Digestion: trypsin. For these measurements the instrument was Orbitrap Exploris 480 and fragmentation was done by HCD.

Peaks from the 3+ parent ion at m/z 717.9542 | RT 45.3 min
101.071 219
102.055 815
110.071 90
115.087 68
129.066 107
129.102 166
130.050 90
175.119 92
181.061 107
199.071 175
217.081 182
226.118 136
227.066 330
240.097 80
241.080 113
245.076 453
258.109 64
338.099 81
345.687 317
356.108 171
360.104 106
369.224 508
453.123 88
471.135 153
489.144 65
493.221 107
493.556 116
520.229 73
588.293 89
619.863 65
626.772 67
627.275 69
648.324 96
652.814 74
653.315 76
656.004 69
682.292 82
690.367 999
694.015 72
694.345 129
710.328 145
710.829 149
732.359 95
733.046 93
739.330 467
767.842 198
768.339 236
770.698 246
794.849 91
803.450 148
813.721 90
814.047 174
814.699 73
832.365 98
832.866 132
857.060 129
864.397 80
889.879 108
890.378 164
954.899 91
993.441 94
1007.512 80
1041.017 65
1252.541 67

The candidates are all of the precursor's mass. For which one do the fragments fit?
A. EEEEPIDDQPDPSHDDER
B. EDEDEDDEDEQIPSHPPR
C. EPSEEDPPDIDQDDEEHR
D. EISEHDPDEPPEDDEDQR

The peptide is EDEDEDDEDEQIPSHPPR (B).

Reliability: confident
Assignments:
175.12 → y1+
369.22 → y3+
690.37 → y6+
345.69 → y6++
803.45 → y7+
588.29 → y10++
652.81 → y11++
710.33 → y12++
767.84 → y13++
832.37 → y14++
889.88 → y15++
245.08 → b2+
489.14 → b4+
227.07 → b2-H2O+
356.11 → b3-H2O+
471.14 → b4-H2O+
102.06 → a1+
217.08 → a2+
240.10 → internal EQ-H2O
258.11 → internal EQ
360.10 → internal DED
101.07 → imm. Q
110.07 → imm. H
653.32 → y11++ M+1
710.83 → y12++ M+1
768.34 → y13++ M+1
832.87 → y14++ M+1
890.38 → y15++ M+1